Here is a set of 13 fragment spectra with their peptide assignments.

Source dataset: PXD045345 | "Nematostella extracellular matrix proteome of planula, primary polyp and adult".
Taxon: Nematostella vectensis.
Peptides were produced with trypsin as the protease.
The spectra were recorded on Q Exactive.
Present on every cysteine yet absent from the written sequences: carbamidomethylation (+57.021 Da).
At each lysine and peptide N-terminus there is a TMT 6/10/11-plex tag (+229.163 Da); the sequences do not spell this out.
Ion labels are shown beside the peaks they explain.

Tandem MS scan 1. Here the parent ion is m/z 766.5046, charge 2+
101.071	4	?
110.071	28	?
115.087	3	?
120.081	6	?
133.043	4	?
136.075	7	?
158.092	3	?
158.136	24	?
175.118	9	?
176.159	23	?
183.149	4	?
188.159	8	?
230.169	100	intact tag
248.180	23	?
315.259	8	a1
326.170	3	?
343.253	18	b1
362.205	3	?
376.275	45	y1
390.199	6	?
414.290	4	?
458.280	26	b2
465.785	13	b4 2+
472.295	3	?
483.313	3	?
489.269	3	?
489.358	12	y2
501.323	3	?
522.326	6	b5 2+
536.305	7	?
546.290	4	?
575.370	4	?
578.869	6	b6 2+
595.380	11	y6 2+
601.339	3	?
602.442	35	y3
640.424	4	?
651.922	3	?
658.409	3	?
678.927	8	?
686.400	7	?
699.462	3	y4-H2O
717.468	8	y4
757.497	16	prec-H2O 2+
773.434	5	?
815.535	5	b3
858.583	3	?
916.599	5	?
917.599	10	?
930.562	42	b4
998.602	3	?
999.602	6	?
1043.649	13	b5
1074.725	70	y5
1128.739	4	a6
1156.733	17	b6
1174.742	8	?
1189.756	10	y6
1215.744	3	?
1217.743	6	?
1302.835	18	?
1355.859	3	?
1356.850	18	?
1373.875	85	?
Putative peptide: LDKDILK
Chance of being right: 99%
Could also be: none in contention
Share of listed intensity explained: 55%
Bonds covered: 6 of 6
Neutral mass: 1530.995 Da
Stretches of unproven order: none

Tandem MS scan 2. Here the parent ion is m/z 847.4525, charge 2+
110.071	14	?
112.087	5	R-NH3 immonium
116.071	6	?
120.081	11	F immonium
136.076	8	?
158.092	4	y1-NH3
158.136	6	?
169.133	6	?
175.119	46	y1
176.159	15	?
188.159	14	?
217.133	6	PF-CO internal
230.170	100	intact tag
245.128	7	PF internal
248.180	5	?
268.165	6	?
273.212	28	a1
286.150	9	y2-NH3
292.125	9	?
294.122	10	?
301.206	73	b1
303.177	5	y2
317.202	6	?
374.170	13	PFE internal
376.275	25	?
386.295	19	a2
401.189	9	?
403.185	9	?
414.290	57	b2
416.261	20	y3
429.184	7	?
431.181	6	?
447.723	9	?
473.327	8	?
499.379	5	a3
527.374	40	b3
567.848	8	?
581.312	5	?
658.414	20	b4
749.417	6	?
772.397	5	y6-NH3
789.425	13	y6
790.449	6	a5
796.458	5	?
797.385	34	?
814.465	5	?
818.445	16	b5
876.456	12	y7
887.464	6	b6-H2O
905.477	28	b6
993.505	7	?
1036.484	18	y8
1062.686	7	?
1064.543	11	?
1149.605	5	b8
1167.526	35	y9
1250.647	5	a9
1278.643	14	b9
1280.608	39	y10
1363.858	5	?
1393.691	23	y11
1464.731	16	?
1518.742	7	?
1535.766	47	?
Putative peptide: AIIMCSPFEIQR
Chance of being right: 99%
Could also be: none in contention
Share of listed intensity explained: 67%
Bonds covered: 10 of 11
Neutral mass: 1692.890 Da
Stretches of unproven order: P7-F8

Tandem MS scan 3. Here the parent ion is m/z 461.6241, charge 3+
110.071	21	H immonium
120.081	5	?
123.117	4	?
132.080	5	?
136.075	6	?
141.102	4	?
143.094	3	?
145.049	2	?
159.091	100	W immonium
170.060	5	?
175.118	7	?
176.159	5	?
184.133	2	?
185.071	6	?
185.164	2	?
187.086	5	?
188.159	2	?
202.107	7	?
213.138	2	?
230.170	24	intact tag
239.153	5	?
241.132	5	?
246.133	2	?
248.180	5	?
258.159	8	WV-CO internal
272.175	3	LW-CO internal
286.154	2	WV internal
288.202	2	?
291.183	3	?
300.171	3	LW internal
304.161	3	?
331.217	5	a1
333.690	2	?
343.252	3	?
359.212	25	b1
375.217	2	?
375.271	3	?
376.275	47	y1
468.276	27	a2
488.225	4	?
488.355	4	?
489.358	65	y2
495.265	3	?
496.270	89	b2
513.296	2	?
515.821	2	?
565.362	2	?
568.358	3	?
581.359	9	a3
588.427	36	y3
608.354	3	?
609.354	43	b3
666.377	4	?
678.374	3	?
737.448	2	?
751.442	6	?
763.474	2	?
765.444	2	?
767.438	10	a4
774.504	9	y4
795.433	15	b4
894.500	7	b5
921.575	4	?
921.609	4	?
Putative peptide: EHLWVIK
Chance of being right: 98%
Could also be: none in contention
Share of listed intensity explained: 78%
Bonds covered: 6 of 6
Neutral mass: 1381.850 Da
Stretches of unproven order: none

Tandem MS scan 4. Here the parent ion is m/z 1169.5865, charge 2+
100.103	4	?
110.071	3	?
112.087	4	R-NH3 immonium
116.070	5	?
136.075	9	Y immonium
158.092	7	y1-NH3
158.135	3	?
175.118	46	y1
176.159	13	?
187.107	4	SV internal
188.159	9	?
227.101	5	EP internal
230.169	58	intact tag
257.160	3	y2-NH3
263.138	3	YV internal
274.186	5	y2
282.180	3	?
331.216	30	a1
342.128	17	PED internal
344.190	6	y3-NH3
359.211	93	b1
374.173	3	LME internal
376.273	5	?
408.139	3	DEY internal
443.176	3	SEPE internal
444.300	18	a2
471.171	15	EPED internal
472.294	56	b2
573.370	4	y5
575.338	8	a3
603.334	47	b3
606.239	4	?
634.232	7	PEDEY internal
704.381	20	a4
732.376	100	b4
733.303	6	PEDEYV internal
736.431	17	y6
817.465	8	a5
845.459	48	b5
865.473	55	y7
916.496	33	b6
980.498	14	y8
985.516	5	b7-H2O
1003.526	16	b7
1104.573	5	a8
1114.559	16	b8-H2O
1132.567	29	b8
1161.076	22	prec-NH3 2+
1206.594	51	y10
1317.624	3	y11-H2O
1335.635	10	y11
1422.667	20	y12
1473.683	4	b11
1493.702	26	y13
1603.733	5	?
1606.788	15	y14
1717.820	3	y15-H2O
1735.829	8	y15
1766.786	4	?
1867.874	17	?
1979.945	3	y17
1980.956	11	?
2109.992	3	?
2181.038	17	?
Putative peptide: ELMEIASEPEDEYVISVR
Chance of being right: 99%
Could also be: none in contention
Share of listed intensity explained: 90%
Bonds covered: 14 of 17
Neutral mass: 2337.158 Da
Stretches of unproven order: P9-E10, V14-S16

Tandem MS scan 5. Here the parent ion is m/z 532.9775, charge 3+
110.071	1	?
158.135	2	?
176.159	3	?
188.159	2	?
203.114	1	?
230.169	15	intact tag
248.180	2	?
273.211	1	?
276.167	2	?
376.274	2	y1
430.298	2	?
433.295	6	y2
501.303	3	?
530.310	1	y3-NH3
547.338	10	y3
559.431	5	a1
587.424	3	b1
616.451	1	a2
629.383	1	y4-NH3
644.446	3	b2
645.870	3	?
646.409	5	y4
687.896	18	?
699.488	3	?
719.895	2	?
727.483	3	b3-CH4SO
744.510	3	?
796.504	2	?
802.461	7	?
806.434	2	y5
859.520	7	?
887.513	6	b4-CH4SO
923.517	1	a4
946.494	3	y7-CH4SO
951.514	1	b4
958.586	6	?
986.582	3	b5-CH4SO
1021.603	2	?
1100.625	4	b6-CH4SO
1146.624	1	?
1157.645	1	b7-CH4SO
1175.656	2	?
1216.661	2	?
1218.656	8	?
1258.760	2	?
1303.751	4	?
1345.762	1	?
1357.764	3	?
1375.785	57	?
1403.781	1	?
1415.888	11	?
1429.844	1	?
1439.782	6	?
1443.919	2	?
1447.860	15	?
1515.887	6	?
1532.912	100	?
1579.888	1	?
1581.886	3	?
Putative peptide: KGM[+15.9949]CVNGK
Chance of being right: 90%
Could also be: none in contention
Share of listed intensity explained: 21%
Bonds covered: 7 of 7
Neutral mass: 1595.911 Da
Stretches of unproven order: none

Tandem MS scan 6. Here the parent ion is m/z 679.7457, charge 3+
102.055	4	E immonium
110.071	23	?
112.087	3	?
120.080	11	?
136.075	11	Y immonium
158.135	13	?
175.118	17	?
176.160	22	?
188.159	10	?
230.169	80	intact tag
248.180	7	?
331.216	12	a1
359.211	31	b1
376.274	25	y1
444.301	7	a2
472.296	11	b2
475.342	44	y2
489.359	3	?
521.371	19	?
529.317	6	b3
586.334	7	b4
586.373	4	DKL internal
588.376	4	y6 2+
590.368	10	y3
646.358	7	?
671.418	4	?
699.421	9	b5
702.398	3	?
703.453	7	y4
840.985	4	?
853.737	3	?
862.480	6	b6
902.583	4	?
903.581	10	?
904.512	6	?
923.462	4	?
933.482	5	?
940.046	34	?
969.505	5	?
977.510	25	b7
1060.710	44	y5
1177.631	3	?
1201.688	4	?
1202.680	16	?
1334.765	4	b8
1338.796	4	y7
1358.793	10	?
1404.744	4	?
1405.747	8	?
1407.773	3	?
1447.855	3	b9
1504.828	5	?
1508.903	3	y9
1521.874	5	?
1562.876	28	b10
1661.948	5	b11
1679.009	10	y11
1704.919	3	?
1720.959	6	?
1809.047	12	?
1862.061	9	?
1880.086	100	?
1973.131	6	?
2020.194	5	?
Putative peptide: ELGGLYDKLDVK
Chance of being right: 99%
Could also be: none in contention
Share of listed intensity explained: 49%
Bonds covered: 11 of 11
Neutral mass: 2036.215 Da
Stretches of unproven order: none

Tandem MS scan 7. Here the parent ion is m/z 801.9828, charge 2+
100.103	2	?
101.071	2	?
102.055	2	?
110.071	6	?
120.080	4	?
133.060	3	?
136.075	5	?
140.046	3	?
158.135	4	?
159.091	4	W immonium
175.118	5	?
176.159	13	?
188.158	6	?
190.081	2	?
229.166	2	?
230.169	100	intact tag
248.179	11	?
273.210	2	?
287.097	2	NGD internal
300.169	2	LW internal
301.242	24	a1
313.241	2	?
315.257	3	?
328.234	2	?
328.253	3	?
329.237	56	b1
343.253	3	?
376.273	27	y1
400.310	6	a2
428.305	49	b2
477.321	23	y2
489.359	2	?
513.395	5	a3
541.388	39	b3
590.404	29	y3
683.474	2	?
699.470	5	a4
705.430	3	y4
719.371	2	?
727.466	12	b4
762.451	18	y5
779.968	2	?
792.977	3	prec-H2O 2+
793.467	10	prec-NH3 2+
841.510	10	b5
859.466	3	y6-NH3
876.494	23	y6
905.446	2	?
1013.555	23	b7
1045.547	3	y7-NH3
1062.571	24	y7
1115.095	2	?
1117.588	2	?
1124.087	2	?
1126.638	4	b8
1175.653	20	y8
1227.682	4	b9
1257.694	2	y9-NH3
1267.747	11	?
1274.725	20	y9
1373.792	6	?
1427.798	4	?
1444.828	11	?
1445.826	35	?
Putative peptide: VVLWNGDITK
Chance of being right: 99%
Could also be: none in contention
Share of listed intensity explained: 77%
Bonds covered: 9 of 9
Neutral mass: 1601.951 Da
Stretches of unproven order: none

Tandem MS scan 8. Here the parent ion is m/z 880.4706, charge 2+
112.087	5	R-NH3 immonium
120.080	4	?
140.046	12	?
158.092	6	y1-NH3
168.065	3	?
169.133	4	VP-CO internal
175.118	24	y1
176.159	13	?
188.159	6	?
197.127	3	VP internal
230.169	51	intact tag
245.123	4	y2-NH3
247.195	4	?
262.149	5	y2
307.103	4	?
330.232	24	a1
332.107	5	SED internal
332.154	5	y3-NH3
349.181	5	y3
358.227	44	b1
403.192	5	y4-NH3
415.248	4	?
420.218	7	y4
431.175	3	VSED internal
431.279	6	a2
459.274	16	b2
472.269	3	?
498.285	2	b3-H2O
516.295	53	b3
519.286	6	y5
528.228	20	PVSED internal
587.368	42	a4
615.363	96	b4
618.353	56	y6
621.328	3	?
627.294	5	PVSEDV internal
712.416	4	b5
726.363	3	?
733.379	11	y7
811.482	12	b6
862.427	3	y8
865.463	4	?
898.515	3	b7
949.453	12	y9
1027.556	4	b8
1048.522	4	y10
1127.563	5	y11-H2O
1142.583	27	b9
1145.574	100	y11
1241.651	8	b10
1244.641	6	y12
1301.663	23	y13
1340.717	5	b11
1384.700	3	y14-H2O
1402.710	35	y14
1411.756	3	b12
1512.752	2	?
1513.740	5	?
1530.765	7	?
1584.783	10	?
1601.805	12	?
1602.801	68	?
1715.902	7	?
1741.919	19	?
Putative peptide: QTGVPVSEDVVASSR
Chance of being right: 99%
Could also be: none in contention
Share of listed intensity explained: 80%
Bonds covered: 14 of 14
Neutral mass: 1758.927 Da
Stretches of unproven order: none

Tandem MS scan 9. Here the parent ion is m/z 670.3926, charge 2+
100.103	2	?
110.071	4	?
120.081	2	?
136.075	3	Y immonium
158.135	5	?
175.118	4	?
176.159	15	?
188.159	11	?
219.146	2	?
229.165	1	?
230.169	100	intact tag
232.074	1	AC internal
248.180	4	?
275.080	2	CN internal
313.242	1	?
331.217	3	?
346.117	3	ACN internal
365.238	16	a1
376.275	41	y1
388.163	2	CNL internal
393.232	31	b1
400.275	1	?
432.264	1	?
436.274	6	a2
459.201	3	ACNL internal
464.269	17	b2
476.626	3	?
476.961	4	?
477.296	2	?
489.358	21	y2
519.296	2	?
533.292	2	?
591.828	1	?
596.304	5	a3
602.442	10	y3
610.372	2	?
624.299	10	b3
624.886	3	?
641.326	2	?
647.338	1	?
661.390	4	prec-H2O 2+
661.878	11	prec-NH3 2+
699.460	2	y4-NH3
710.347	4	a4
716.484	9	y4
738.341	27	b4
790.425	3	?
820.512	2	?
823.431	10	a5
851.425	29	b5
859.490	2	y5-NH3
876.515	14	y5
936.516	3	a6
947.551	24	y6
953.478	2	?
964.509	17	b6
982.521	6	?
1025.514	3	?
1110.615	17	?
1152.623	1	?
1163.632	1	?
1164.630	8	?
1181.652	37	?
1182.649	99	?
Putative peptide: YACNLLK
Chance of being right: 99%
Could also be: none in contention
Share of listed intensity explained: 62%
Bonds covered: 6 of 6
Neutral mass: 1338.771 Da
Stretches of unproven order: none

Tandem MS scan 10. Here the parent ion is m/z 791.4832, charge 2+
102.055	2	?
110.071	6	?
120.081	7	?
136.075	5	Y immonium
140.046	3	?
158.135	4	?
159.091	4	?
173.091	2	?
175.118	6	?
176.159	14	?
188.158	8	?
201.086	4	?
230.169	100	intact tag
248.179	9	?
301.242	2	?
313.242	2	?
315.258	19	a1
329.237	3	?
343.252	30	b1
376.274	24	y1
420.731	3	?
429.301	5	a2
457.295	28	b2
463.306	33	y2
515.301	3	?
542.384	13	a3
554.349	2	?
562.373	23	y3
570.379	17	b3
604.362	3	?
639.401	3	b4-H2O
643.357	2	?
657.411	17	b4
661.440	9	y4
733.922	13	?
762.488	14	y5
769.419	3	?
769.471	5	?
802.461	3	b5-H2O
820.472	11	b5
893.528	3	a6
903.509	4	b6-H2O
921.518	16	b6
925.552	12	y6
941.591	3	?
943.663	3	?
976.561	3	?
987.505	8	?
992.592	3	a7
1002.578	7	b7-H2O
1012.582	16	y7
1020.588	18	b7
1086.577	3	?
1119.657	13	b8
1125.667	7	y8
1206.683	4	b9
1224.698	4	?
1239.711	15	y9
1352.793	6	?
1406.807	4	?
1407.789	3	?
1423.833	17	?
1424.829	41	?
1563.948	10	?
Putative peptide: LNLSYTVVSK
Chance of being right: 99%
Could also be: none in contention
Share of listed intensity explained: 69%
Bonds covered: 9 of 9
Neutral mass: 1580.952 Da
Stretches of unproven order: none

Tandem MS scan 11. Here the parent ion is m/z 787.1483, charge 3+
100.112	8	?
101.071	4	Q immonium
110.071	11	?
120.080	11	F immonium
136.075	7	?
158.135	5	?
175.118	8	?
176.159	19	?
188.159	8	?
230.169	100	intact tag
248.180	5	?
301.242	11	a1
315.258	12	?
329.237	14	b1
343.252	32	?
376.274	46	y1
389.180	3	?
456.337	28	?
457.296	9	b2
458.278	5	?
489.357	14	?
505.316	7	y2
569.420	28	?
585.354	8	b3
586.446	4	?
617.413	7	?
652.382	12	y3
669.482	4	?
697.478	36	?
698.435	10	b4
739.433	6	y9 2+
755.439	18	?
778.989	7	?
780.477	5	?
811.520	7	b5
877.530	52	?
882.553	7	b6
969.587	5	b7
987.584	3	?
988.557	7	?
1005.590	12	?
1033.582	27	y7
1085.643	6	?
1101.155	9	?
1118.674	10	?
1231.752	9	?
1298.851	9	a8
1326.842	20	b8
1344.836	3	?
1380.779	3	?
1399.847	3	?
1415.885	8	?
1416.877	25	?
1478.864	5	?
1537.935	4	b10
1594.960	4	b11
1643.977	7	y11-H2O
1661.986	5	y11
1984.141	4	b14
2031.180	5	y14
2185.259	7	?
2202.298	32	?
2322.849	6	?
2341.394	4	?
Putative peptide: VQQLLASKPNGIFEK
Chance of being right: 99%
Could also be: none in contention
Share of listed intensity explained: 42%
Bonds covered: 13 of 14
Neutral mass: 2358.423 Da
Stretches of unproven order: P9-N10

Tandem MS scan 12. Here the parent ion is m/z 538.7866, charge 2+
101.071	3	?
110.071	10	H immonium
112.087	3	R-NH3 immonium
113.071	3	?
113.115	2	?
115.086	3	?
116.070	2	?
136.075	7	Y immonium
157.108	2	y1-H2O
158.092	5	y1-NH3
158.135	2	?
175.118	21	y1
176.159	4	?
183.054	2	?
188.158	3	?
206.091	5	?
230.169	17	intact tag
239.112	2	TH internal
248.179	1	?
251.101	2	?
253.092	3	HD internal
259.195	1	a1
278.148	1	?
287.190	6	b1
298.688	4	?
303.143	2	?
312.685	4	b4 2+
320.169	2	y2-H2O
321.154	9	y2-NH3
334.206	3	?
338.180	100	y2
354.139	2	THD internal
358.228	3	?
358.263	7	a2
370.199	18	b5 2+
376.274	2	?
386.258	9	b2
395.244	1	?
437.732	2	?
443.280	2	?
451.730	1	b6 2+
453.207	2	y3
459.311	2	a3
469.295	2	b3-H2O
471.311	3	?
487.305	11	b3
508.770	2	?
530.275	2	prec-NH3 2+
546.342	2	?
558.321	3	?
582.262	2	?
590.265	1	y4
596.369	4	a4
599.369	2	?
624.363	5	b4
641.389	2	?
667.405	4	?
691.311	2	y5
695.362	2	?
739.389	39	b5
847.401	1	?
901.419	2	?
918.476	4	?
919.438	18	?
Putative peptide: GVTHDYR
Chance of being right: 99%
Could also be: none in contention
Share of listed intensity explained: 76%
Bonds covered: 6 of 6
Neutral mass: 1075.559 Da
Stretches of unproven order: none

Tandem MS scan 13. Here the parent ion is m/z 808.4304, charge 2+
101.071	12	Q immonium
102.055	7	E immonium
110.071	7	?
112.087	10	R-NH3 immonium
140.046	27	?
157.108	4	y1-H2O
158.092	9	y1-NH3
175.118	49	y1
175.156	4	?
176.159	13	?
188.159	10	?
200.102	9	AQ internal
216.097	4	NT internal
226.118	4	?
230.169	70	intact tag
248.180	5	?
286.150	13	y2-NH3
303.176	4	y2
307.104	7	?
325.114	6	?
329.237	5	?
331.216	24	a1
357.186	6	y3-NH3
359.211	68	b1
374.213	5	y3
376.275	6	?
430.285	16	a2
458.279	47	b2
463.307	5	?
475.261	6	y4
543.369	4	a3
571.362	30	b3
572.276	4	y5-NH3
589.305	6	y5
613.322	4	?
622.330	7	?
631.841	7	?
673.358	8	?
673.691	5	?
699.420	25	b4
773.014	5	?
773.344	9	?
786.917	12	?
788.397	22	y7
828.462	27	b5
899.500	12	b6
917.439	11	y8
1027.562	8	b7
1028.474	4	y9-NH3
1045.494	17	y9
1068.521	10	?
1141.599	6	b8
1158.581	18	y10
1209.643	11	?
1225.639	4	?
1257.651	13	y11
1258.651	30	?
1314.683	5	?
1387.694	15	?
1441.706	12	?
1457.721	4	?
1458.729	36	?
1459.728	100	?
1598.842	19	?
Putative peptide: EVLQEAQNTAQR
Chance of being right: 99%
Could also be: none in contention
Share of listed intensity explained: 59%
Bonds covered: 11 of 11
Neutral mass: 1614.846 Da
Stretches of unproven order: none